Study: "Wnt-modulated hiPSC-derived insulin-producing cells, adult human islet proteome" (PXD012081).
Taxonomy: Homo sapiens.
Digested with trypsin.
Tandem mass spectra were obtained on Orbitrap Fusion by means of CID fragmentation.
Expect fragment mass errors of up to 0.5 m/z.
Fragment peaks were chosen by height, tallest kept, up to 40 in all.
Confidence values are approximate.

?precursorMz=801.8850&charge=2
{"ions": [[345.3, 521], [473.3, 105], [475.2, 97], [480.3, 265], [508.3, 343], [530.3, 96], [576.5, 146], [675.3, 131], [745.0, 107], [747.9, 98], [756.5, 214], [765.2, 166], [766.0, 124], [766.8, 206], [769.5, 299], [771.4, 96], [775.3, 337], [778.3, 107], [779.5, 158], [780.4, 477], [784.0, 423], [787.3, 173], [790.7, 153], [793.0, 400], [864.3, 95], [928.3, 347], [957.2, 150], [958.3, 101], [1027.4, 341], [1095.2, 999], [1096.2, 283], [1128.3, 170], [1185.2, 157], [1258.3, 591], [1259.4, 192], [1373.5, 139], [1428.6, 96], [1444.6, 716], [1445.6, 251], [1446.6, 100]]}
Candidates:
* (+229.16)-DYPC(+57.02)YVTGWGR (99%)
Modified residues: a TMT 6/10/11-plex tag on the N-terminus and carbamidomethylation on C4; Error: +3.4 ppm; Share of listed intensity explained: 51%; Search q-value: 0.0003; Organism: Homo sapiens
Peak assignments:
ion	m/z
y(4)	475.2
y(6)	675.3
y(9)	1095.2
y(10)	1258.3
b(1)	345.3
b(2)	508.3
b(4)	765.2
b(5)	928.3
b(6)	1027.4
b(7)	1128.3
b(8)	1185.2
b(10)	1428.6
a(2)	480.3
prec-H2O²⁺	793.0
y(9)+i	1096.2
y(10)+i	1259.4